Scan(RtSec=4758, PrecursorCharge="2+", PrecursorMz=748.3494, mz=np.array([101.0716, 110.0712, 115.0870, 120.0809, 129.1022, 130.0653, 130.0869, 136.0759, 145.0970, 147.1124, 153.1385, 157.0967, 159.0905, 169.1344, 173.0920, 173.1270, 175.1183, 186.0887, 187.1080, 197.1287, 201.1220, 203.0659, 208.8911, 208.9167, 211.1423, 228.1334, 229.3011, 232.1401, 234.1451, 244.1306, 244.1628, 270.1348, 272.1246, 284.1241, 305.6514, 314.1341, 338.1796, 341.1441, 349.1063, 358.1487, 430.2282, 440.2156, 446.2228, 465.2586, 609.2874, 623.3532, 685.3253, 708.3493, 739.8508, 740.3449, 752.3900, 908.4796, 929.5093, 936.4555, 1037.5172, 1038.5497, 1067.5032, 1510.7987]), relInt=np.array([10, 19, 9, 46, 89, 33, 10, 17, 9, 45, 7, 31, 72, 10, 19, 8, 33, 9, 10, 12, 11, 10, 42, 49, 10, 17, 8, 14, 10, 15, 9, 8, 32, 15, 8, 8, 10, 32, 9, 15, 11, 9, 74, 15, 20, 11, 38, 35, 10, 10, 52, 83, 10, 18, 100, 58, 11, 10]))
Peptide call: WGNAMDIVYPDSK, secure
Modified residues: none
Precursor error: +2.0 ppm
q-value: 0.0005
Precursor neutral mass: 1494.684 Da
Order not shown by the fragments: W1-N3, D6-I7, P10-D11
Marked peaks: 129.1022 is y1-18 | 130.0869 is y1-17 | 136.0759 is imm(Y) | 147.1124 is y1 | 159.0905 is imm(W) | 234.1451 is y2 | 358.1487 is b3 | 446.2228 is y4 | 609.2874 is y5 | 708.3493 is y6 | 936.4555 is y8 | 1067.5032 is y9
Likely also present: GVDSVEGVEATLYR, charge 2, m/z 747.88; its peaks: 157.0967 is b2 | 175.1183 is y1 | 272.1246 is b3 | 338.1796 is y2 | 623.3532 is y5 | 752.3900 is y6 | 908.4796 is y8 | 1037.5172 is y9

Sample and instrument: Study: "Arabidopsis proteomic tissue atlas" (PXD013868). Taxon: Arabidopsis thaliana. The sample: strain: Columbia-0; genotype: wild type. Protease: trypsin. These are HCD spectra acquired on Q Exactive HF.